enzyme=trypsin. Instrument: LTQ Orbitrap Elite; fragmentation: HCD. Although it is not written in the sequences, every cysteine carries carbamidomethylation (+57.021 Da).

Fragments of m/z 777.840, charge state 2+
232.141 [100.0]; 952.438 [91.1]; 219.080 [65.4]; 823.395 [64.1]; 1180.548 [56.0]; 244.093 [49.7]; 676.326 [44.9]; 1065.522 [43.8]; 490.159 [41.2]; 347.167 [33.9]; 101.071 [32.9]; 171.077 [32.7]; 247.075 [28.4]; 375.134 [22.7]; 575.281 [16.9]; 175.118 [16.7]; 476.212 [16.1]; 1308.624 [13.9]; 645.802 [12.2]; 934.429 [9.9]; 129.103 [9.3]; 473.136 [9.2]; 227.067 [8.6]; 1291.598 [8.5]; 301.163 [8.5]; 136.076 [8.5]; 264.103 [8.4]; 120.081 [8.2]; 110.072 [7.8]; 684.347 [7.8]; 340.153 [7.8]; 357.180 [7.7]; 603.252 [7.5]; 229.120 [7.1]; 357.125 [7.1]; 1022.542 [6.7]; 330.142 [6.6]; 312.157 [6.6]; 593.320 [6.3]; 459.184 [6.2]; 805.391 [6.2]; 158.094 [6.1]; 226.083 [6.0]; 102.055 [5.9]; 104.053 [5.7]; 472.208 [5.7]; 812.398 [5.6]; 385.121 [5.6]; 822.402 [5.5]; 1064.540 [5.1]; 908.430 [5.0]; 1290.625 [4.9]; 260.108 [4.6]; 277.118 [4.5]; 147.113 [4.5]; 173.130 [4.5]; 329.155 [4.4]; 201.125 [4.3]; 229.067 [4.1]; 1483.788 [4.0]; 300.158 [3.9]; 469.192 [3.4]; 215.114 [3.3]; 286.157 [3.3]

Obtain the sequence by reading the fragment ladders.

The precursor has m/z 777.840 and charge 2+, which gives a neutral mass of 1553.665 Da.

Reading the y ions from the C-terminus, with water plus a proton (19.018) as the start:
y1 175.118: +156.100 = R
y2 232.141: +57.023 = G
y3 347.167: +115.026 = D
y4 476.212: +129.045 = E
y5 575.281: +99.069 = V
y6 676.326: +101.045 = T
y7 823.395: +147.069 = F
y8 952.438: +129.043 = E
y9 1065.522: +113.084 = L/I
y10 1180.548: +115.026 = D
Delta (MH+ - last y): 374.12 = a stretch of undetermined residues

The b series goes from the N-terminus, and its starting value is a proton (1.007):
b2 247.075: +246.068 = possibly D + M (order not shown)
b3 375.134: +128.059 = Q
b4 490.159: +115.025 = D

From these steps alone: <246.068>QDLEFTVEDGR. I and L are not distinguished.

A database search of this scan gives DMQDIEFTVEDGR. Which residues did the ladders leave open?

- DM: calculated 246.067, observed 246.068
Whole peptide: calculated 1553.667 Da, measured 1553.665.

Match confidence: firm, 99%
Matched peaks:
175.118  y(1)
232.141  y(2)
347.167  y(3)
476.212  y(4)
575.281  y(5)
676.326  y(6)
823.395  y(7)
952.438  y(8)
1065.522  y(9)
1180.548  y(10)
247.075  b(2)
375.134  b(3)
490.159  b(4)
158.094  y(1)-17
215.114  y(2)-17
329.155  y(3)-18
330.142  y(3)-17
459.184  y(4)-17
805.391  y(7)-18
934.429  y(8)-18
645.802  y(11)-18^2+
229.067  b(2)-18
357.125  b(3)-18
473.136  b(4)-17
219.080  a(2)
173.130  int TV-28
201.125  int TV
229.120  int DI
244.093  int QD
260.108  int MQ
277.118  int EF
357.180  int QDI
101.071  imm(Q)
102.055  imm(E)
104.053  imm(M)
120.081  imm(F)